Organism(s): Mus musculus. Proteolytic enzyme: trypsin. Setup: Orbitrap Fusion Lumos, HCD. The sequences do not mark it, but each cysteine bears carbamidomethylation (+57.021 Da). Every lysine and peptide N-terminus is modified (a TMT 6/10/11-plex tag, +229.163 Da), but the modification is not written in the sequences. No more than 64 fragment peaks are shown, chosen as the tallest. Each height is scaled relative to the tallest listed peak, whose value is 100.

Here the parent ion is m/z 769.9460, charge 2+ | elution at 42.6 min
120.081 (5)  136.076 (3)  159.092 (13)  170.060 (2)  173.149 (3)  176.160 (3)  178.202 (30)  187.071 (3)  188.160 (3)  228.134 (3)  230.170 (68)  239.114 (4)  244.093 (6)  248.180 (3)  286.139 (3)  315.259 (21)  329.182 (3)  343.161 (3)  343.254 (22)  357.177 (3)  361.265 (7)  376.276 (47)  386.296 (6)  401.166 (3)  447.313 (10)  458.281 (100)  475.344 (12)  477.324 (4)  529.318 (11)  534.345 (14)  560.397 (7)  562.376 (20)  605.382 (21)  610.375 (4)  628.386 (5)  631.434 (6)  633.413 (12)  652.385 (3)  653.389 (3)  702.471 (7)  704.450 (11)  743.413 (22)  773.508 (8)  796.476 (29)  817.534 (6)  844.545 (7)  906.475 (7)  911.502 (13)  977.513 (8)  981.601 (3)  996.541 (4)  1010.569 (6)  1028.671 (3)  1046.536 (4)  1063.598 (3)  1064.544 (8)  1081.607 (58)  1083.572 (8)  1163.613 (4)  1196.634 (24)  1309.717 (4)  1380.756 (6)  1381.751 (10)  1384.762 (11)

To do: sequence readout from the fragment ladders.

Precursor neutral mass is 1537.877 Da (m/z 769.9460, charge state 2+).

y ions, from the C-terminus, starting at water plus a proton (19.018):
y1 376.276: +357.258 = K(+229.16)
y2 475.344: +99.068 = V
y3 562.376: +87.032 = S
y4 633.413: +71.037 = A
y5 796.476: +163.063 = Y
y6 911.502: +115.026 = D
y7 1010.569: +99.067 = V
y8 1081.607: +71.038 = A
y9 1196.634: +115.027 = perhaps D
Remainder from the last y ion to MH+: 342.25 = L/I with the terminal +229.16

b fragments, read from the N-terminus, starting with one proton (1.007):
b1 343.254: +342.247 = L/I with the terminal +229.16
b2 458.281: +115.027 = perhaps D
b3 529.318: +71.037 = A
b4 628.386: +99.068 = V
b5 743.413: +115.027 = D
b6 906.475: +163.062 = Y
b7 977.513: +71.038 = A
b8 1064.544: +87.031 = S
b9 1163.613: +99.069 = V
Mass difference, last b ion to MH+ minus H2O: 357.26 = K(+229.16)

Result: L[115.027]AVDYASVK, incomplete where a mass is shown. Each L may be isoleucine.

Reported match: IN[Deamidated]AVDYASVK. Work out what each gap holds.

115.027 Da is N[Deamidated], whose residues add up to 115.027.
Peptide mass: 1537.876 Da (calculated).

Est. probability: 99%
Annotation:
- 136.076: imm. Y
- 187.071: internal-N[Deamidated]A
- 230.170: cleaved tag
- 286.139: internal-N[Deamidated]AV
- 315.259: a1
- 343.254: b1
- 376.276: y1
- 401.166: internal-N[Deamidated]AVD
- 458.281: b2
- 475.344: y2
- 529.318: b3
- 562.376: y3
- 610.375: b4-H2O
- 628.386: b4
- 633.413: y4
- 743.413: b5
- 796.476: y5
- 906.475: b6
- 911.502: y6
- 977.513: b7
- 1010.569: y7
- 1046.536: b8-H2O
- 1063.598: y8-H2O
- 1064.544: b8
- 1081.607: y8
- 1163.613: b9
- 1196.634: y9